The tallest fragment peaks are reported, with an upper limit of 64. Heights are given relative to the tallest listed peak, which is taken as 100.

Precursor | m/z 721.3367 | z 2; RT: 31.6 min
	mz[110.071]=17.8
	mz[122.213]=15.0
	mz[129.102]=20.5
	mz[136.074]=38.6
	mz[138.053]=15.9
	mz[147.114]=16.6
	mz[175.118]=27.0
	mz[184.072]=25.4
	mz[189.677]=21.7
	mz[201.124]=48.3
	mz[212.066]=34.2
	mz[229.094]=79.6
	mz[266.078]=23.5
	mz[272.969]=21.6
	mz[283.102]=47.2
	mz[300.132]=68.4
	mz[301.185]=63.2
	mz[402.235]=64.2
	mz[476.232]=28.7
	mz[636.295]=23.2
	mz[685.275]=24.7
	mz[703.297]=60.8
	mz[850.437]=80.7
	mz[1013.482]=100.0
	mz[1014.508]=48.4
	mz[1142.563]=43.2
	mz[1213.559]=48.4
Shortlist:
#1 NNAEYGEYVTGPK (prob. 0.99)
Formula: C63H92N16O23 | Peptide ends: one end was not made by the enzyme | Order not shown by the fragments: G6-V9, G11-P12
Ions assigned:
	mz[110.071]=17.8 <unknown>
	mz[122.213]=15.0 <unknown>
	mz[129.102]=20.5 <y1-18>
	mz[136.074]=38.6 <Y immonium>
	mz[138.053]=15.9 <unknown>
	mz[147.114]=16.6 <y1>
	mz[175.118]=27.0 <unknown>
	mz[184.072]=25.4 <unknown>
	mz[189.677]=21.7 <unknown>
	mz[201.124]=48.3 <int VT>
	mz[212.066]=34.2 <b2-17>
	mz[229.094]=79.6 <b2>
	mz[266.078]=23.5 <unknown>
	mz[272.969]=21.6 <unknown>
	mz[283.102]=47.2 <b3-17>
	mz[300.132]=68.4 <b3>
	mz[301.185]=63.2 <y3>
	mz[402.235]=64.2 <y4>
	mz[476.232]=28.7 <unknown>
	mz[636.295]=23.2 <unknown>
	mz[685.275]=24.7 <unknown>
	mz[703.297]=60.8 <unknown>
	mz[850.437]=80.7 <y8>
	mz[1013.482]=100.0 <y9>
	mz[1014.508]=48.4 <unknown>
	mz[1142.563]=43.2 <unknown>
	mz[1213.559]=48.4 <y11>

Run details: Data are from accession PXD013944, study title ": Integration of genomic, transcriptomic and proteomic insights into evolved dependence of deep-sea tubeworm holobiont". Recorded for this sample: organism: Paraescarpia echinospica with endosymbiont; material: trophosome; setting: deep-sea cold seep. The proteins had been digested by trypsin. The peptides were measured on LTQ Orbitrap.